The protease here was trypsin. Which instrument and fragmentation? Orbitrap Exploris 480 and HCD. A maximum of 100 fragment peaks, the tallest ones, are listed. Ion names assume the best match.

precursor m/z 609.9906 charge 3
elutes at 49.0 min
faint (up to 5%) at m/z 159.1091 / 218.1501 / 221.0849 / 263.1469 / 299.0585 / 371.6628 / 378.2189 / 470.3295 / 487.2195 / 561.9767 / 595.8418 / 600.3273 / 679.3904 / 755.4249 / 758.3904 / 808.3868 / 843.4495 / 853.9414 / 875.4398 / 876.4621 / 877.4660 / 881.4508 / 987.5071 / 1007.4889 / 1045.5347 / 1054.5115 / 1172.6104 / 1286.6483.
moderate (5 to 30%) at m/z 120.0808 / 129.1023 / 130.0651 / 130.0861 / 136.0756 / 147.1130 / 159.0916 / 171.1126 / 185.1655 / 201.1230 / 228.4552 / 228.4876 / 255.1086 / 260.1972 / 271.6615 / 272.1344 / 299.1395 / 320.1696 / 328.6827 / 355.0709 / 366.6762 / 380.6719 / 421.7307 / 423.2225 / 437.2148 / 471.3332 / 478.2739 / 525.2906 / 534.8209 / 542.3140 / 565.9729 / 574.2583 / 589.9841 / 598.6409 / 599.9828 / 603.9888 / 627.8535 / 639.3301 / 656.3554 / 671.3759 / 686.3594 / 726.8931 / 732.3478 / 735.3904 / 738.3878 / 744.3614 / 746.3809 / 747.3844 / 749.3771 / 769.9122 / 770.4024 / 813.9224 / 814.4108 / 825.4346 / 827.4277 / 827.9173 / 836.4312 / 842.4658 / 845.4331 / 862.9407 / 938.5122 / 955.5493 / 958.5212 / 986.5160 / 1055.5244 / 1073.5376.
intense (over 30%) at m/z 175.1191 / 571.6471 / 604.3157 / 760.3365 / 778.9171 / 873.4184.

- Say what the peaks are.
  immonium W 159.0916, y1 175.1191, int(LS) 201.1230, b2-17 255.1086, y4-17(2+) 263.1469, y4(2+) 271.6615, b2 272.1344, y5-17(2+) 320.1696, y5(2+) 328.6827, b6-18(2+) 371.6628, y6(2+) 378.2189, b6(2+) 380.6719, y7(2+) 421.7307, b7(2+) 437.2148, y8(2+) 478.2739, b4 487.2195, y4-17 525.2906, y9(2+) 534.8209, y4 542.3140, y14(3+) 571.6471, b5 574.2583, prec-18(3+) 603.9888, prec-17(3+) 604.3157, y10(2+) 627.8535, y5-17 639.3301, y5 656.3554, y11(2+) 671.3759, y12-17(2+) 726.8931, y12(2+) 735.3904, y6-17 738.3878, b13(2+) 749.3771, y6 755.4249, b6 760.3365, y13-18(2+) 769.9122, y13-17(2+) 770.4024, y13(2+) 778.9171, y7-17 825.4346, b14(2+) 827.4277, y7 842.4658, b7 873.4184, y8-17 938.5122, y8 955.5493, b8 986.5160, b9-18 1055.5244, b9 1073.5376, b10 1172.6104, b11 1286.6483

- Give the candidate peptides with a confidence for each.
  DRSQSWILSVNPNRR
ID confidence: 99%